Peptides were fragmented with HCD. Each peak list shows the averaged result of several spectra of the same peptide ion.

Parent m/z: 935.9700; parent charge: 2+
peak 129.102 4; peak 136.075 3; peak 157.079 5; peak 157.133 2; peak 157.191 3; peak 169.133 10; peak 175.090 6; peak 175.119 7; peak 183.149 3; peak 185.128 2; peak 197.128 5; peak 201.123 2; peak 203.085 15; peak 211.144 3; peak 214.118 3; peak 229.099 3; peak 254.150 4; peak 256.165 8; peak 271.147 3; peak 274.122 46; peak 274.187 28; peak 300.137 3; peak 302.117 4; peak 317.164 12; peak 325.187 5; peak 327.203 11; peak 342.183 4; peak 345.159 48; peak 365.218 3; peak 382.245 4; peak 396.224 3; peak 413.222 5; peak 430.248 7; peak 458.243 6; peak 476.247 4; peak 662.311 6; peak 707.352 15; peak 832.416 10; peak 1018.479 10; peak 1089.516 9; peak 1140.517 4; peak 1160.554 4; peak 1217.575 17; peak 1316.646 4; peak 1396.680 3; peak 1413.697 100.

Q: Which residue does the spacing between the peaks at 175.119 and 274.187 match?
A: The match is valine (V): gap 99.068, residue mass 99.068.

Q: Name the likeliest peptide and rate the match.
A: AMAAIPVGAAGEGIGESDVR
Assignment confidence: high, 99%

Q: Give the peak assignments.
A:
* 157.133 = internal-AI-CO
* 169.133 = internal-PV-CO
* 175.090 = a2
* 175.119 = y1
* 183.149 = internal-IP-CO
* 185.128 = internal-AI
* 197.128 = internal-PV
* 203.085 = b2
* 211.144 = internal-IP
* 254.150 = internal-PVG
* 256.165 = internal-AAI
* 274.122 = b3
* 274.187 = y2
* 317.164 = a4
* 325.187 = internal-PVGA
* 345.159 = b4
* 396.224 = internal-PVGAA
* 430.248 = a5
* 458.243 = b5
* 476.247 = y4
* 662.311 = y6
* 707.352 = y15²⁺
* 832.416 = y8
* 1018.479 = y10
* 1089.516 = y11
* 1160.554 = y12
* 1217.575 = y13
* 1316.646 = y14
* 1396.680 = y15-NH3
* 1413.697 = y15